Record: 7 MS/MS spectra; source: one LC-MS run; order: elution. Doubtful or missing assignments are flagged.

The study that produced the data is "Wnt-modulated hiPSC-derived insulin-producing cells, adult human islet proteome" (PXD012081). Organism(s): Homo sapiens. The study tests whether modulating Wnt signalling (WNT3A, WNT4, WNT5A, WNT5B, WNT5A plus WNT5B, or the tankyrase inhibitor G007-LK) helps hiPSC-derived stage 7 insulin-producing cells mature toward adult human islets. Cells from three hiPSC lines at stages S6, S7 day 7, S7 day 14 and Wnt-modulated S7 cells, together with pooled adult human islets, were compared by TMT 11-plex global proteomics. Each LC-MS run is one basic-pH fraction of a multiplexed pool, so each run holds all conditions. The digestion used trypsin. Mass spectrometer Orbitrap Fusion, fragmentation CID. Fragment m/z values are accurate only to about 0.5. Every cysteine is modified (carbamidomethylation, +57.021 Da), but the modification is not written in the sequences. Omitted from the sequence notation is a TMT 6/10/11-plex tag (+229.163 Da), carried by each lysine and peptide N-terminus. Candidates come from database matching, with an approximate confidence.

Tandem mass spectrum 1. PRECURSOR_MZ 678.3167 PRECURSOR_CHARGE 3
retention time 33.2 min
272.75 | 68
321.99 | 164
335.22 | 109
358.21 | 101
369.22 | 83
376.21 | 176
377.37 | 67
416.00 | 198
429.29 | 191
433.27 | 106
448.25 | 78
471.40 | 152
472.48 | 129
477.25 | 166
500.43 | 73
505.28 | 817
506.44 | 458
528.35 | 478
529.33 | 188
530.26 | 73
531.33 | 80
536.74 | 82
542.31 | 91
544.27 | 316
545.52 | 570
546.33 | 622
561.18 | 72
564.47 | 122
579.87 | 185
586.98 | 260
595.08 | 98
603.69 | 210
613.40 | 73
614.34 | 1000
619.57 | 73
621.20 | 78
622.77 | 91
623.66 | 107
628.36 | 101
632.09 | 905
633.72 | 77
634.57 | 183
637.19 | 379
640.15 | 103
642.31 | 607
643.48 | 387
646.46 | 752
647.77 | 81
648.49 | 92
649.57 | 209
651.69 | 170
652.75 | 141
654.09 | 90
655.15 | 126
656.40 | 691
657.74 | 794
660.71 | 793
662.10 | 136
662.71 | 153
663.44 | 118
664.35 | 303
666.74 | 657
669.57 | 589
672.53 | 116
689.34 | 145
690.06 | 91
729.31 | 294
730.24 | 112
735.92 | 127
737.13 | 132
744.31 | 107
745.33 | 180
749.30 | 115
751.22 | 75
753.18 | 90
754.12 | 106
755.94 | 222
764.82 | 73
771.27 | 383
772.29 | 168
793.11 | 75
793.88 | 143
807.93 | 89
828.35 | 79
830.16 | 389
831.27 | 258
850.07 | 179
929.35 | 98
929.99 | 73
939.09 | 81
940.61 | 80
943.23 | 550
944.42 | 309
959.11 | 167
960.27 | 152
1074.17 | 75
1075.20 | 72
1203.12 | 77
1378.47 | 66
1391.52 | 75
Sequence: QAVQN[Deamidated]GDMETSHGICR
Confidence: 0.98
Not ruled out: none close
Annotation: y2 335.22, b1 358.21, b2 429.29, y3 448.25, a3 500.43, y4 505.28, b3 528.35, b3+i 529.33, y9(2+) 545.52, a4 628.36, y11(2+) 632.09, y5 642.31, b4 656.40, parent-18(3+) 672.53, y12(2+) 689.34, y6 729.31, y6+i 730.24, y13(2+) 753.18, b12-18(2+) 755.94, b12(2+) 764.82, b5 771.27, b5+i 772.29, b6 828.35, b14(2+) 850.07, b15(2+) 929.99, b11 1391.52

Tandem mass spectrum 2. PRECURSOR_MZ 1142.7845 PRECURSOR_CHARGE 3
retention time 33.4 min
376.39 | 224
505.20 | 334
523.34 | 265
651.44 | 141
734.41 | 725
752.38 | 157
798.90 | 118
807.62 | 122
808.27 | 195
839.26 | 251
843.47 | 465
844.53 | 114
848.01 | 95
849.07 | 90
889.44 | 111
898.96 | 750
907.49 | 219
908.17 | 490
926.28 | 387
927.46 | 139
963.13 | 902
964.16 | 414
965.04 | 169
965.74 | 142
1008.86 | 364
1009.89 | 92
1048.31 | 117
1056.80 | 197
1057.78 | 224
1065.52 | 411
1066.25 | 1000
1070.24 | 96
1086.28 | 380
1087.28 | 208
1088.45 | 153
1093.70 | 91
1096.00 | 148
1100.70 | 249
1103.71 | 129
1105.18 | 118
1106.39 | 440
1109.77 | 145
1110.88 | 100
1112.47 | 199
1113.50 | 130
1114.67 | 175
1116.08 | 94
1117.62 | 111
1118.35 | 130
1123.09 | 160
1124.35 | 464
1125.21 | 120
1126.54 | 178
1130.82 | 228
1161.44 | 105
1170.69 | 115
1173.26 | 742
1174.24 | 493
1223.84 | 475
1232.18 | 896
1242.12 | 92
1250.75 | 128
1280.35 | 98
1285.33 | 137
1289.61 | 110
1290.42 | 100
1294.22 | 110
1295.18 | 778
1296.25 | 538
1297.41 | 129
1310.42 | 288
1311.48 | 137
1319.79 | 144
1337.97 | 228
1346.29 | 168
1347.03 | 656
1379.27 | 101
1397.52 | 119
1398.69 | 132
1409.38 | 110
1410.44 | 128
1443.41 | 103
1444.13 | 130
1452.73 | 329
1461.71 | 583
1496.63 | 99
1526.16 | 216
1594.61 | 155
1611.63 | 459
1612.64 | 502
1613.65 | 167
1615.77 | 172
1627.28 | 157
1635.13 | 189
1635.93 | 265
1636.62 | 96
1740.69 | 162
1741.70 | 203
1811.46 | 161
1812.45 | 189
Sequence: CDNDN[Deamidated]DCGDNSDEAGCSHSCSSTQFK
Confidence: 0.50
Not ruled out: CDNDNDCGDN[Deamidated]SDEAGCSHSCSSTQFK [0.30]; CDN[Deamidated]DNDCGDNSDEAGCSHSCSSTQFK [0.05]
The fragments leave the site open.
Annotation (first sequence): b2 or y2-18 505.20, y2 523.34, y3 651.44, y4 752.38, y5 839.26, y13(2+) 843.47, y14(2+) 908.17, y6 926.28, y6+i 927.46, y15(2+) 965.74, y16(2+) 1008.86, y17(2+) 1066.25, y7 1086.28, y7+i 1087.28, b18-18(2+) 1118.35, b7 1124.35, b7+i 1125.21, b19(2+) 1170.69, y8 1173.26, y8+i 1174.24, y20(2+) 1232.18, b20(2+) 1250.75, b21-18(2+) 1285.33, y21(2+) 1289.61, b21(2+) 1294.22, y9 1310.42, y9+i 1311.48, b22(2+) or y22-18(2+) 1337.97, y22(2+) 1347.03, y10 1397.52, b10 1410.44, b24-18(2+) 1443.41, b24(2+) 1452.73, y24(2+) 1461.71, b25(2+) 1526.16

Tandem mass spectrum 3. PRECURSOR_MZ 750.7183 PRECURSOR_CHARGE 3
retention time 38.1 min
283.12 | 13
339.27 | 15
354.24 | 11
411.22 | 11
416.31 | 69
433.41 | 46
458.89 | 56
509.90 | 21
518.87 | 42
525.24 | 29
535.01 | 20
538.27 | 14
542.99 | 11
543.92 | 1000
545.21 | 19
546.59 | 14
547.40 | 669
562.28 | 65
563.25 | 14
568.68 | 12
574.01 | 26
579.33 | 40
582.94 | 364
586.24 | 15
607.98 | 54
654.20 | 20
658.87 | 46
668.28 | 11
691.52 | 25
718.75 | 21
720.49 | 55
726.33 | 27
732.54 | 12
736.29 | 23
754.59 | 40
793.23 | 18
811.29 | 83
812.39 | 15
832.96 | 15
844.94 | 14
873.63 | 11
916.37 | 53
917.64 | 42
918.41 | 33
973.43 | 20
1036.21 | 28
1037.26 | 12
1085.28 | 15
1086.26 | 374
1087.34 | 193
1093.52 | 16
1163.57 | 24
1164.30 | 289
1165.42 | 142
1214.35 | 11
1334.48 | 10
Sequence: GEP[Oxidation]GPAGPQGAP[Oxidation]GPAGEEGK
Confidence: 0.75
Not ruled out: something else [0.25]
Annotation: y2 433.41, y7(2+) 458.89, y9(2+) 543.92, b10(2+) 547.40, y3 562.28, y3+i 563.25, y10(2+) 579.33, b11(2+) 582.94, y11(2+) 607.98, b13-18(2+) 658.87, y13(2+) 720.49, a6 726.33, b6-18 736.29, b7 811.29, b7+i 812.39, y7 916.37, y8 973.43, b9 1036.21, b9+i 1037.26, y9 1086.26, y9+i 1087.34, b11 1164.30, b11+i 1165.42

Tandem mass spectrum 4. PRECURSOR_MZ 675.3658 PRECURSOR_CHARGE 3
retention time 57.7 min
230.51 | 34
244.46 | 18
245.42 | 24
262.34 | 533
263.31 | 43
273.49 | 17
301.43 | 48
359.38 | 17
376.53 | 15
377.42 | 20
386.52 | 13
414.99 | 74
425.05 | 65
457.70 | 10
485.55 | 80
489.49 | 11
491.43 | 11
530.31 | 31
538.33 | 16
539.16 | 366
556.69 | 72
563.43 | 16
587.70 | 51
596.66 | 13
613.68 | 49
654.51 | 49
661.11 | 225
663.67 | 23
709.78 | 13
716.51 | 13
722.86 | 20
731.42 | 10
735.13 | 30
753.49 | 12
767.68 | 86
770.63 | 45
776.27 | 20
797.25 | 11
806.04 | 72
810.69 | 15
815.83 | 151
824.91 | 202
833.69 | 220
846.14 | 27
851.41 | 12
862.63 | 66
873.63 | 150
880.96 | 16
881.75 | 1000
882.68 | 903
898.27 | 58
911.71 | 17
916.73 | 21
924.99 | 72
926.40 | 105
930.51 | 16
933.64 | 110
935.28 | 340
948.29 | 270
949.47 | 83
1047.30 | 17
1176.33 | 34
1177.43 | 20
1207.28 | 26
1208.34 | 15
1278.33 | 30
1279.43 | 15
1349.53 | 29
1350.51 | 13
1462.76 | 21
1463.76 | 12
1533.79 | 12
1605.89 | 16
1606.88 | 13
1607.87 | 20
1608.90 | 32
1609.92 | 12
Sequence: ALAAGGYDVEKNN[Deamidated]SR
Confidence: 0.75
Not ruled out: ALAAGGYDVEKN[Deamidated]NSR [0.10]
The fragments leave the site open.
Annotation (first sequence): y2 262.34, b1 301.43, y3 377.42, y5(2+) 425.05, b3 485.55, y7(2+) 539.16, b4 556.69, y8-18(2+) 587.70, b5 613.68, y11(2+) 735.13, b11(2+) 767.68, y12(2+) 770.63, y13(2+) 806.04, b12-18(2+) 815.83, b12(2+) 824.91, b7 833.69, y14(2+) 862.63, b13(2+) 881.75, b14-18(2+) 916.73

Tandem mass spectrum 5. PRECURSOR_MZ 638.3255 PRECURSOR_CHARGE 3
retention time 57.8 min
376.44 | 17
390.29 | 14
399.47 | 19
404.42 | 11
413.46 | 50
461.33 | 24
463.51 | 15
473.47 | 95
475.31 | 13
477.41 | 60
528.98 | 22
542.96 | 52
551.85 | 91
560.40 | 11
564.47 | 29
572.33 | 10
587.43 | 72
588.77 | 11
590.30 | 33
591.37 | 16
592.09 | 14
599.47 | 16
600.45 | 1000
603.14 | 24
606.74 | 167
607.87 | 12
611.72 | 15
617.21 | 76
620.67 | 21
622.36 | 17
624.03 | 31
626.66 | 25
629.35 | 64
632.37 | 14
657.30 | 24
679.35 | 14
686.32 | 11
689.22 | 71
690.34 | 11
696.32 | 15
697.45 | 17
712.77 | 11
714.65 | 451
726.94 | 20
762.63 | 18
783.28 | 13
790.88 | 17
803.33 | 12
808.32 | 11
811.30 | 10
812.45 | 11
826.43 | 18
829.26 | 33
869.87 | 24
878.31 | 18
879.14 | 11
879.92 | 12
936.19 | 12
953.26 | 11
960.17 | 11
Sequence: RFYEQMN[Deamidated]GPVAGASR
Confidence: 0.99
Not ruled out: none close
Annotation: b4(2+) 413.46, y5 461.33, b5(2+) 477.41, b6(2+) 542.96, b7(2+) 600.45, y7 657.30, y8 714.65, b10(2+) 726.94, y9 829.26, b14(2+) 869.87

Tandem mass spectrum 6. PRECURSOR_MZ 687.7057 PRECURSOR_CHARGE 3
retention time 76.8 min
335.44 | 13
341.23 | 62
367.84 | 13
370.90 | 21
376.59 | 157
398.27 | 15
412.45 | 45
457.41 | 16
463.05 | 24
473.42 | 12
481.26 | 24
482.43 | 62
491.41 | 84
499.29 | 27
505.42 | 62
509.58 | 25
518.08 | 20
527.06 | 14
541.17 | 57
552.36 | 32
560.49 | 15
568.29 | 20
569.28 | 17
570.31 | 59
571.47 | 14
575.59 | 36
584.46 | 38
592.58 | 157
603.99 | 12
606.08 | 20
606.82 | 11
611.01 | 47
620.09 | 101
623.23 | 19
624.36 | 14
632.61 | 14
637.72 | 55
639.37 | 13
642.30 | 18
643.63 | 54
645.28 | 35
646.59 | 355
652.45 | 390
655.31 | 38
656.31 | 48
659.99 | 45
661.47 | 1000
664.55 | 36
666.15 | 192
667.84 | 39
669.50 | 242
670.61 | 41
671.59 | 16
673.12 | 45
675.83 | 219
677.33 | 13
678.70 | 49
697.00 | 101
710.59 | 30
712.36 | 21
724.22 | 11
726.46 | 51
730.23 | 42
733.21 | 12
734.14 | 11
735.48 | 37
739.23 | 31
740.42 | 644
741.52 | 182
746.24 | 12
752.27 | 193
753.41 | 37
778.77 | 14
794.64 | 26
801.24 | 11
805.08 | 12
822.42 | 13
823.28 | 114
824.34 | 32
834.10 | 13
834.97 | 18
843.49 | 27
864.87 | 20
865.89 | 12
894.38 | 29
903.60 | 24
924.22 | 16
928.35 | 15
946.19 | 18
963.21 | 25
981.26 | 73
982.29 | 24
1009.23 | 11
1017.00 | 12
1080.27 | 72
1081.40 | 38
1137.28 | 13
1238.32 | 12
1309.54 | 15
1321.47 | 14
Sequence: QVLVAPGN[Deamidated]AGTACSEK
Confidence: 0.95
Not ruled out: none close
Annotation: y4(2+) 376.59, y7(2+) 491.41, b3-18 552.36, b3 570.31, b3+i 571.47, y9(2+) 584.46, y3 592.58, b11(2+) 620.09, b12-18(2+) 646.59, b4-17 or y11-18(2+) 652.45, b12(2+) 655.31, y11(2+) 661.47, b4 669.50, b4+i 670.61, y12(2+) 697.00, b5 740.42, b5+i 741.52, y4 752.27, y4+i 753.41, y5 823.28, y5+i 824.34, b7 894.38

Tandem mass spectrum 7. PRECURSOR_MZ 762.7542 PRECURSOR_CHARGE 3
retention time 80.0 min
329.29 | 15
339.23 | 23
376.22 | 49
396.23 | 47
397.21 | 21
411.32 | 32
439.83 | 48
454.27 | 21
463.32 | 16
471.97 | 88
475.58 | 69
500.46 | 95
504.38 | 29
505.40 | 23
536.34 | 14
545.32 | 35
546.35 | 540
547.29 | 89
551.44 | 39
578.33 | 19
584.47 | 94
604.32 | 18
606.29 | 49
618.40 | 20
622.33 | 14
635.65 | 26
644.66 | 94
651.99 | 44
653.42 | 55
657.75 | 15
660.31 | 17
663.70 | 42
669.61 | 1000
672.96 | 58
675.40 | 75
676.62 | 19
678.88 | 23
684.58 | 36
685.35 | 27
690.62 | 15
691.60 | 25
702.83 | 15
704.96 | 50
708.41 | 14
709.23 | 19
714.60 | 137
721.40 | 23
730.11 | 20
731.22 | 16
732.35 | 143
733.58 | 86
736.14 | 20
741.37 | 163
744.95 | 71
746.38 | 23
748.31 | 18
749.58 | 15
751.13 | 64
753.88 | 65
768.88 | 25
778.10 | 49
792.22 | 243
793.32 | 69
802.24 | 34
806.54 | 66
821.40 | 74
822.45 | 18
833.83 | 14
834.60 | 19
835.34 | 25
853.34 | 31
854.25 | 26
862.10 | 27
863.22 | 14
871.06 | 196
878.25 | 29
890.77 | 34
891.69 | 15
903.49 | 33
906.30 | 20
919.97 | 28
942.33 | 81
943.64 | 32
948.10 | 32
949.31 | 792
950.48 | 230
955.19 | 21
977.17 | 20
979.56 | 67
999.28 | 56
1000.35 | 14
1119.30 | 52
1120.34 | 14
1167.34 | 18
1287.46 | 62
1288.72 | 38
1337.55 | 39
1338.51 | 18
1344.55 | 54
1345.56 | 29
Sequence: VGPP[Oxidation]GPAGAP[Oxidation]GPAGPLGEP[Oxidation]GK
Confidence: 0.70
Not ruled out: something else [0.30]
Annotation: y1 376.22, y7(2+) 471.97, y8(2+) 500.46, y3 546.35, y3+i 547.29, y10(2+) 584.47, b13(2+) 644.66, b5 653.42, y12(2+) 669.61, y4 675.40, y13(2+) 704.96, y5 732.35, b7 821.40, b7+i 822.45, b18(2+) 871.06, b9 949.31, b9+i 950.48, y20(2+) 979.56, y12 1337.55, y12+i 1338.51, b14 1344.55, b14+i 1345.56